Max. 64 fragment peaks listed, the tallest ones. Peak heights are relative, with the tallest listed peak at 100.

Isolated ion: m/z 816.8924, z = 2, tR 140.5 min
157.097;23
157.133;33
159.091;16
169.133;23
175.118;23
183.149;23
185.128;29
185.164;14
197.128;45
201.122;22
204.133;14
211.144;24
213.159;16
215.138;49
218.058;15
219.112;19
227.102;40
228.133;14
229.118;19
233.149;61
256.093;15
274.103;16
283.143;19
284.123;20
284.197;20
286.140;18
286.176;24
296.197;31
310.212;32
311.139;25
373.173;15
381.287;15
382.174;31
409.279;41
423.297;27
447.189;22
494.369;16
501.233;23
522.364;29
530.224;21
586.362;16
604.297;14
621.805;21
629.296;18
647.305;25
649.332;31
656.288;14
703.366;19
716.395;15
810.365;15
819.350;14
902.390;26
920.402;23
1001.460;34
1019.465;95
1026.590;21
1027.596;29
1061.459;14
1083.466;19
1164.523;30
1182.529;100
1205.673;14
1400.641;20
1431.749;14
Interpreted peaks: b11 at 1182.529; b10 at 1019.465; y2 at 233.149; y2-H2O at 215.138; b10-H2O at 1001.460; int YFA at 382.174; b11-H2O at 1164.523; b9-H2O at 902.390; int PGEYTV at 647.305; y3-H2O at 286.176; b9 at 920.402; b2 at 157.097; int PGEY at 447.189; b13 at 1400.641; int PGE at 284.123; b3 at 286.140; int GES at 274.103; b4 at 373.173; int GES-H2O at 256.093; b7 at 656.288; b8 at 819.350
First choice: VGESPGEYTVYFALT
ID confidence: 99%
Modifications: none | Precursor mass error: -1.0 ppm | Explained intensity: 42% | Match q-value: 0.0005 | Protein: Uncharacterized lipoprotein aq_1262 (aq_1262, O67301) | Residues: 433-447 | Protein's organism: Aquifex aeolicus

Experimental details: Organism: Aquifex aeolicus. Experimental condition: strain: VF5; material: cells; medium: SME mineral medium with thiosulfate under H2/CO2; time: late exponential phase; extract: total protein extract (5% SDS), S-Trap digestion. Protease: trypsin. Acquisition: HCD on Q Exactive.